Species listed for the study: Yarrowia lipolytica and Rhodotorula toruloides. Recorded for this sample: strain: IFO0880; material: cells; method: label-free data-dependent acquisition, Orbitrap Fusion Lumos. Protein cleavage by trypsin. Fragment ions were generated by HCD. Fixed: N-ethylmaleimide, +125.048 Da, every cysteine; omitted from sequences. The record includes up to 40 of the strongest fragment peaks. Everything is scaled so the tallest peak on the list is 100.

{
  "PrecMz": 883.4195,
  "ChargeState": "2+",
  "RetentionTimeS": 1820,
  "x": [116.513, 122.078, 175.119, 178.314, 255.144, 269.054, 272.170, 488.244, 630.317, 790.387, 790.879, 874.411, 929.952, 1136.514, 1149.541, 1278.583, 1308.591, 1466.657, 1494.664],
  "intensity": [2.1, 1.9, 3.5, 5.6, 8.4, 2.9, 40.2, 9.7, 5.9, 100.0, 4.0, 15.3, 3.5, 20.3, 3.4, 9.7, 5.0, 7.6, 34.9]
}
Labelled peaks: y1 (175.119); y2 (272.170); y4 (488.244); y10 (1136.514); y14++ (790.387); b6 (630.317); b11 (1149.541); b12 (1278.583); b14 (1494.664); y2-NH3 (255.144); precursor-H2O++ (874.411)
Hits: {"ADSLSRPSTYAESEPR": 0.90}
Mods: none
Molecular formula: C73H116N22O29
Calculated mass: 1764.8279 Da
Backbone bonds with an ion: 6 of 15
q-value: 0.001
Precursor neutral mass: 1764.824 Da